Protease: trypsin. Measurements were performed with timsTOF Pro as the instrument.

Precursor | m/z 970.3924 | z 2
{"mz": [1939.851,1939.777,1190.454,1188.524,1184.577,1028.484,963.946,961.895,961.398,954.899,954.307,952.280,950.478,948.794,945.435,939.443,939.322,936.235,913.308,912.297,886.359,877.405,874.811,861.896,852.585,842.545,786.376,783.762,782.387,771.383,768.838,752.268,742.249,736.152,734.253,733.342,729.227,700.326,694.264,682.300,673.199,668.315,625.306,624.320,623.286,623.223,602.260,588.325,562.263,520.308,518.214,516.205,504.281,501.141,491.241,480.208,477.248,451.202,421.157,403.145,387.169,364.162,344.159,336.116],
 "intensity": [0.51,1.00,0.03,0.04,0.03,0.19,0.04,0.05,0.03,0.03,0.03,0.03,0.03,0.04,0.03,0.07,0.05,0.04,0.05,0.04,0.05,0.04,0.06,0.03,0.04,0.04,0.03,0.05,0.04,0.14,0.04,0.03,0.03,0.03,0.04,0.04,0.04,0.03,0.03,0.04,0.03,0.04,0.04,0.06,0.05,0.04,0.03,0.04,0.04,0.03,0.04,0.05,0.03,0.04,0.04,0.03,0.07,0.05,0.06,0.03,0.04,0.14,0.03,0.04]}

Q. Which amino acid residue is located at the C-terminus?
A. Lysine, symbol K.

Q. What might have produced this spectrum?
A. YGDTADEC(cam)GEAFFLC(cam)GK
Probability correct: 0.99

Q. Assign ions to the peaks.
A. 1939.777 precursor, 1028.484 y9, 771.383 y6, 364.162 y3, 477.248 y4, 624.320 y5, 961.895 precursor-NH3 2+, 913.308 b8 M+1, 623.223 b6, 912.297 b8, 336.116 b3, 1188.524 y10, 734.253 b7-H2O, 403.145 int. DTAD, 961.398 precursor-H2O 2+, 752.268 b7

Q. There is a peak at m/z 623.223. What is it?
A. Identity of m/z 623.223: b6 - the first 6 residues (YGDTAD), charge 1+.

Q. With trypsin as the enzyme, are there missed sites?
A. Zero.

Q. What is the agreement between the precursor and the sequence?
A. Theory gives m/z 970.3955; the error is then -3.2 ppm.

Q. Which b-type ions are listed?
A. b3, b6, b7 and b8.